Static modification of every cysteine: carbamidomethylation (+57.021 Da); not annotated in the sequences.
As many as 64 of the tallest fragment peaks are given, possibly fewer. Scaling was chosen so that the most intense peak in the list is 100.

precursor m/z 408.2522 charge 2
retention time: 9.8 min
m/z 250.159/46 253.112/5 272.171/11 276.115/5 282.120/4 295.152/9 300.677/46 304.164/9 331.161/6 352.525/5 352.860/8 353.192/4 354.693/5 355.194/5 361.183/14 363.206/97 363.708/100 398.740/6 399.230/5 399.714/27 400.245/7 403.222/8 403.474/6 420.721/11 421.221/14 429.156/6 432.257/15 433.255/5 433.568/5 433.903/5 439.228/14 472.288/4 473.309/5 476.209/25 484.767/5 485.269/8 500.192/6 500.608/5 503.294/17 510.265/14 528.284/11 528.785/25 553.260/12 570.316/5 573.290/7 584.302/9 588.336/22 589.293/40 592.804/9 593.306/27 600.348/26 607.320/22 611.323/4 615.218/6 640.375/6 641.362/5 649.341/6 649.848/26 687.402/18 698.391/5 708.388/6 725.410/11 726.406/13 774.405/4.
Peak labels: 588.34 (y6), 687.40 (y7), 570.32 (b6), 473.31 (y5)
Rank 1: KVDVAGVK - probable
PTMs: none | Elemental formula: C36H66N10O11 | Backbone bonds with an ion: 4 of 7 | Protein match: Large ribosomal subunit protein uL10 (rplJ, Q1D7U5) | Location: 116-123 | Observed mass: 814.490 Da
Probable co-eluting peptide: GHSM(ox)ADPATYR, 3+, precursor 407.85. Ions: 282.12 (b3), 429.16 (b4), 439.23 (y3), 500.19 (b5), 510.27 (y4), 607.32 (y5), 615.22 (b6)

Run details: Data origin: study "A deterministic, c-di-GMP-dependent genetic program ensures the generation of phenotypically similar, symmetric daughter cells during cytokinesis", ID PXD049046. The specimen is from Myxococcus xanthus. The sample: material: cells; treatment: biotin 100 µM and cephalexin 35 µg/ml; time: 4 h; medium: 1% CTT liquid medium; extract: streptavidin enrichment of biotinylated proteins, on-bead tryptic digest. The protein sample was treated with trypsin for digestion. Peptides were fragmented with HCD and the spectra were recorded on Orbitrap Exploris 480.